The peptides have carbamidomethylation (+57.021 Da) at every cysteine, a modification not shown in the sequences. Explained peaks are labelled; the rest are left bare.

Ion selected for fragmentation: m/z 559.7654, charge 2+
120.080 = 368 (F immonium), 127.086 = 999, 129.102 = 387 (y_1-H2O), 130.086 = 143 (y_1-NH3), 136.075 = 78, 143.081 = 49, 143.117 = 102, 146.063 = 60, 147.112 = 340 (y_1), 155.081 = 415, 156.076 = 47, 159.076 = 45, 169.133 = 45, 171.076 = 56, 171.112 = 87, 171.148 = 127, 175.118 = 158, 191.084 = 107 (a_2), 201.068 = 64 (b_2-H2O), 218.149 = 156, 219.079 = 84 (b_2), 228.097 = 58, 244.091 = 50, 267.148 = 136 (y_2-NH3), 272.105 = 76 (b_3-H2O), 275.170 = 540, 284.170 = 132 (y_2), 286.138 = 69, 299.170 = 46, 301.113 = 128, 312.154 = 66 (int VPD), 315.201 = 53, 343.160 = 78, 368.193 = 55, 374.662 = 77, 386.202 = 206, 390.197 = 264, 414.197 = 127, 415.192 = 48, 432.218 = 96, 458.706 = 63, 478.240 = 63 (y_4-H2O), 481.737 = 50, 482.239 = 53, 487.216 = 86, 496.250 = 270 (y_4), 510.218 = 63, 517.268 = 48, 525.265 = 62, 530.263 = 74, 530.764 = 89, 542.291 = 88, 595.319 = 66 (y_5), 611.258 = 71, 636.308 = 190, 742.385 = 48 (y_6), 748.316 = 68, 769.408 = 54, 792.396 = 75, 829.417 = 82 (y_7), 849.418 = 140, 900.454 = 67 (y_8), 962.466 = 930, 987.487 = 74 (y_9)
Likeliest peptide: MSASFVPDHK
Estimated confidence: 0.99
Other contenders: none in contention
Mods: none
Elemental formula: C49H75N13O15S
Error: -5.7 ppm
Backbone bonds with an ion: 8 of 9
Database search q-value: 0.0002
Protein match: Ryanodine receptor 1 (Ryr1, E9PZQ0)
Protein positions: 2491-2500

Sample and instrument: The sample is from Mus musculus. The peptides result from digestion with trypsin. The mass spectrometer used was Q Exactive HF, with HCD as the fragmentation method.